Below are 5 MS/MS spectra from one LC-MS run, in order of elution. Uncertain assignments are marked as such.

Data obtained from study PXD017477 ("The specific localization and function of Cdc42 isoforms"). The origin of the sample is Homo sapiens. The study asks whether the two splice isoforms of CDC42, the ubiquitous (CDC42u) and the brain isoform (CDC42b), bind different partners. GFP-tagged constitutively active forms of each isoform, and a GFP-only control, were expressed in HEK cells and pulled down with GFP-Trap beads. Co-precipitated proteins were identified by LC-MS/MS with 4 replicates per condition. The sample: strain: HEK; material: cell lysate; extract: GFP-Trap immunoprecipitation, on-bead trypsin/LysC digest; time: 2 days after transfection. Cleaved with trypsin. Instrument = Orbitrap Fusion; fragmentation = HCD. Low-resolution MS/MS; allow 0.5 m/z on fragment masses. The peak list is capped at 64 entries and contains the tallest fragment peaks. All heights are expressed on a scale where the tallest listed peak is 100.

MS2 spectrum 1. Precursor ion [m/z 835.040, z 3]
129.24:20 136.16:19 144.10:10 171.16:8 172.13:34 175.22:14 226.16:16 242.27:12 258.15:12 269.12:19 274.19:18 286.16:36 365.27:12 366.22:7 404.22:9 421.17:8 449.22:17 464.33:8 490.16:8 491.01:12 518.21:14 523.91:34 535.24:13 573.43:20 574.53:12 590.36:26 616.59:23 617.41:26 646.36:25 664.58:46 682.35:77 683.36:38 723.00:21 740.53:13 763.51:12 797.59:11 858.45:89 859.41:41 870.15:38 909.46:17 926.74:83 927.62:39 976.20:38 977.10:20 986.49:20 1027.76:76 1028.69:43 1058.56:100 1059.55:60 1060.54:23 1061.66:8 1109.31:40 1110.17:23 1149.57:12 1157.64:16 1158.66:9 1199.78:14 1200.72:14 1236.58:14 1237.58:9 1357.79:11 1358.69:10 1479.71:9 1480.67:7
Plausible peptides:
1. NGNYCVLQMDQSYKPDENEVR at M+1, probability 0.90
Peak annotations: 136.16 (imm Y), 144.10 (a2), 172.13 (b2), 175.22 (y1), 258.15 (a3), 269.12 (b3-17), 274.19 (y2), 286.16 (b3), 449.22 (b4), 535.24 (b5-17), 646.36 (y5), 740.53 (y12^2), 858.45 (y7), 859.41 (y7 13C), 870.15 (y14^2), 926.74 (y15^2), 976.20 (y16^2), 986.49 (y8), 1027.76 (y17^2), 1109.31 (y18^2), 1149.57 (y9), 1236.58 (y10), 1237.58 (y10 13C), 1479.71 (y12), 1480.67 (y12 13C)

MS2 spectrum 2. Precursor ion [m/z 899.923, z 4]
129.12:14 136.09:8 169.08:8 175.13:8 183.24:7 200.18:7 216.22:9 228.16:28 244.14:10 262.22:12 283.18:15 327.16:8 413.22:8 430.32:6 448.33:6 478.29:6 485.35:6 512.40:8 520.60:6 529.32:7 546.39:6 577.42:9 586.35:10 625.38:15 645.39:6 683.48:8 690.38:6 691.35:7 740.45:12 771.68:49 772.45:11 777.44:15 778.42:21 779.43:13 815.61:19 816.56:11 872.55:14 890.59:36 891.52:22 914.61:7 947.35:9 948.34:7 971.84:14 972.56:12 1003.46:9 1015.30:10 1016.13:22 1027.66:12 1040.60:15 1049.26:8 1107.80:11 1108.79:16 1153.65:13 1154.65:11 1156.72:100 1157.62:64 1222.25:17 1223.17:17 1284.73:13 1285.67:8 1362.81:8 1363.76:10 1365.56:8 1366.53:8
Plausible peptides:
1. LNVCVSKQPAIMPGQSYGLEDGSCSYKDFSESR at M+1, probability 0.90
Peak annotations: 136.09 (imm Y), 175.13 (y1), 200.18 (a2), 228.16 (b2), 244.14 (y2-18), 262.22 (y2), 327.16 (b3), 413.22 (b4-17), 430.32 (b4), 478.29 (y4), 485.35 (b9^2), 529.32 (b5), 577.42 (b11^2), 625.38 (y5), 683.48 (y12^2), 691.35 (b13^2), 740.45 (y6), 771.68 (y21^3), 872.55 (b8), 890.59 (y16^2), 971.84 (y17^2), 1015.30 (y18^2), 1040.60 (b10), 1153.65 (b11), 1154.65 (b11 13C), 1156.72 (y21^2), 1222.25 (y22^2), 1284.73 (b12), 1285.67 (b12 13C), 1362.81 (y25^2), 1363.76 (b13-18), 1365.56 (y12), 1366.53 (y12 13C)

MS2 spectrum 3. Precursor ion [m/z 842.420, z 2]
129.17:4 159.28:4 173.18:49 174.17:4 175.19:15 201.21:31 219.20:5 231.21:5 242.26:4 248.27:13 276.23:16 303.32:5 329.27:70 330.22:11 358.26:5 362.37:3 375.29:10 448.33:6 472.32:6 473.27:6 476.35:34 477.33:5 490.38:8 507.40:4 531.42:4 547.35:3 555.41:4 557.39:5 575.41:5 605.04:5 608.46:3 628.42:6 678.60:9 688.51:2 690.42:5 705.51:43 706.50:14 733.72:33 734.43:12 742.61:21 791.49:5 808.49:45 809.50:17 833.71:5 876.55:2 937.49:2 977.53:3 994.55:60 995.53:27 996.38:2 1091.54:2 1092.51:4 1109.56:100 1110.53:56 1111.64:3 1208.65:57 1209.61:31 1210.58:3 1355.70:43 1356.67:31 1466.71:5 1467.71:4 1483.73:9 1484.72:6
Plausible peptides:
1. SIQFVDWCPTGFKVG, probability 0.90
Peak annotations: 159.28 (imm W), 173.18 (a2), 175.19 (y2), 201.21 (b2), 303.32 (y3), 329.27 (b3), 448.33 (a4), 476.35 (b4), 477.33 (b4 13C), 490.38 (y5-17), 507.40 (y5), 547.35 (a5), 555.41 (y10^2), 557.39 (b5-18), 575.41 (b5), 605.04 (y11^2), 608.46 (y6), 678.60 (y12^2), 688.51 (y7-17), 690.42 (b6), 705.51 (y7), 706.50 (y7 13C), 742.61 (y13^2), 791.49 (y8-17), 808.49 (y8), 809.50 (y8 13C), 833.71 (prec-18^2), 876.55 (b7), 977.53 (y9-17), 994.55 (y9), 995.53 (y9 13C), 1091.54 (y10-18), 1092.51 (y10-17), 1109.56 (y10), 1110.53 (y10 13C), 1208.65 (y11), 1209.61 (y11 13C), 1355.70 (y12), 1356.67 (y12 13C), 1466.71 (y13-17), 1467.71 (y13-17 13C), 1483.73 (y13), 1484.72 (y13 13C)

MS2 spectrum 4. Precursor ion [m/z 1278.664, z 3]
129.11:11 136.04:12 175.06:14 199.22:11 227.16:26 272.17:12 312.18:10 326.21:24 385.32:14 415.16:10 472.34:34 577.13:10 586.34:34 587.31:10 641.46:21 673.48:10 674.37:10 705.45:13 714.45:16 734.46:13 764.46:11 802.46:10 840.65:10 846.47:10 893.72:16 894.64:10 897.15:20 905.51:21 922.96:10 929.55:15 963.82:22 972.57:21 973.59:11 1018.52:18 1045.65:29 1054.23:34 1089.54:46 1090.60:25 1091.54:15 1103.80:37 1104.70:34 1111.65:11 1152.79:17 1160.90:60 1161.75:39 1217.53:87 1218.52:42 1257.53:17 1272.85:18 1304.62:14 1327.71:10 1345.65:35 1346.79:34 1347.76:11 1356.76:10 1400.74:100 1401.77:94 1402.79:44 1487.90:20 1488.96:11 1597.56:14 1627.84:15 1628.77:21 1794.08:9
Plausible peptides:
1. LLVVTDPRADHQPLTEASYVN[+0.9840]LPTIALCNTDSPLR, probability 0.45
2. LLVVTDPRADHQ[+0.9840]PLTEASYVNLPTIALCNTDSPLR, probability 0.20
The peaks do not settle the modification site.
Peak annotations, assuming the first: 136.04 (imm Y), 175.06 (y1), 199.22 (a2), 227.16 (b2), 326.21 (b3), 385.32 (y3), 472.34 (y4), 641.46 (b6), 673.48 (b12^2), 802.46 (y7), 893.72 (b16^2), 905.51 (y8), 972.57 (b18^2), 1018.52 (y9), 1054.23 (b19^2), 1089.54 (y10), 1090.60 (y10 13C), 1103.80 (b20^2 or y30^3), 1160.90 (b21^2), 1217.53 (b11 or b22^2), 1272.85 (prec-18^3), 1327.71 (b12-18), 1345.65 (b12), 1346.79 (b12 13C), 1400.74 (y13), 1401.77 (y13 13C), 1597.56 (y29^2), 1628.77 (y15)

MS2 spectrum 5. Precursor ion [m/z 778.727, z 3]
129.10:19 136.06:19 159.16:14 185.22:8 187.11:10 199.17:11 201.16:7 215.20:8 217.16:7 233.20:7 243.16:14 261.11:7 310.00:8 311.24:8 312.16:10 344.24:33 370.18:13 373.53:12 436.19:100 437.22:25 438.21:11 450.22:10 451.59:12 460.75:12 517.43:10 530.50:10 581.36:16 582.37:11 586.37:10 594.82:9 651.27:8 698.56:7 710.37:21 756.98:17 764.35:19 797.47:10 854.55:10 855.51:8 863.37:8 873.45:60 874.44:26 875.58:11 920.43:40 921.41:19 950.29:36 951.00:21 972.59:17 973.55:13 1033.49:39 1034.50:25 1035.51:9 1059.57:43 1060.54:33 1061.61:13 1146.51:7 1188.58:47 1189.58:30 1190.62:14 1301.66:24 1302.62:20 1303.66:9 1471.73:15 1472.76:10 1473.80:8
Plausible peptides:
1. RGSC[+31.9898]VTQVGLLESVYEMFRK, probability 0.35
Peak annotations: 129.10 (a1 or y1-18), 136.06 (imm Y), 436.19 (b4), 437.22 (b4 13C), 450.22 (y3), 460.75 (b9^2), 517.43 (b10^2), 530.50 (y8^2), 581.36 (y4), 594.82 (y9^2 or y15-18^3), 651.27 (y10^2), 710.37 (y5), 764.35 (b7), 863.37 (b8), 873.45 (y6), 874.44 (y6 13C), 920.43 (b9), 921.41 (b9 13C), 950.29 (y16^2), 972.59 (y7), 973.55 (y7 13C), 1033.49 (b10), 1034.50 (b10 13C), 1059.57 (y8), 1060.54 (y8 13C), 1146.51 (b11), 1188.58 (y9), 1189.58 (y9 13C), 1301.66 (y10), 1302.62 (y10 13C), 1471.73 (y12), 1472.76 (y12 13C)